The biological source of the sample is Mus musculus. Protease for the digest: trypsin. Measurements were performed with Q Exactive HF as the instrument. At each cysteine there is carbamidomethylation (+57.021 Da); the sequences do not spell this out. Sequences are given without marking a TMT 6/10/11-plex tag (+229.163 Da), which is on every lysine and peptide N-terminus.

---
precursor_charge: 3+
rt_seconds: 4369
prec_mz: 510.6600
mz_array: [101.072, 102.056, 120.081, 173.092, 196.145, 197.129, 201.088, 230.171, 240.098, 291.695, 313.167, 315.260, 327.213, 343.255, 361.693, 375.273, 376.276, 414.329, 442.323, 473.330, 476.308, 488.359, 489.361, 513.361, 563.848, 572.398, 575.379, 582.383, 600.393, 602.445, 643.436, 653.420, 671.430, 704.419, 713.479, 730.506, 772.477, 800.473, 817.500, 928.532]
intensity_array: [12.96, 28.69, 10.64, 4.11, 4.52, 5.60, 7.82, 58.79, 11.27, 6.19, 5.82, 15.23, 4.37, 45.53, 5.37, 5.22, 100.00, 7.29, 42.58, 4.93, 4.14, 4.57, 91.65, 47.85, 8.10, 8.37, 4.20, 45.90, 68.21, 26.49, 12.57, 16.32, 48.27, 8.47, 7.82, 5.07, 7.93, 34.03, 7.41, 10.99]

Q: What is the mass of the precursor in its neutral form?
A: First m/z − 1.00728, then × 3: 1528.958 Da.

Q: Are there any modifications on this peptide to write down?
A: None.

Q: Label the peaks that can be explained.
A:
101.07	immonium Q
102.06	immonium E
173.09	internal AE-CO
201.09	internal AE
230.17	intact tag
315.26	a1
343.26	b1
376.28	y1
414.33	a2
442.32	b2
489.36	y2
513.36	b3
572.40	a4
582.38	b4-H2O
600.39	b4
602.45	y3
643.44	a5
653.42	b5-H2O
671.43	b5
713.48	y4-NH3
730.51	y4
772.48	a6
800.47	b6
928.53	b7

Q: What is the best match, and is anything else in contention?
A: LVASAEQLLK [90%]

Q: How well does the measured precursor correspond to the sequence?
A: Theoretical m/z = 510.6604, thus error = -0.8 ppm.

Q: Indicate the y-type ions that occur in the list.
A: y1, y2, y3 and y4.

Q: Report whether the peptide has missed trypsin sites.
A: No missed cleavages.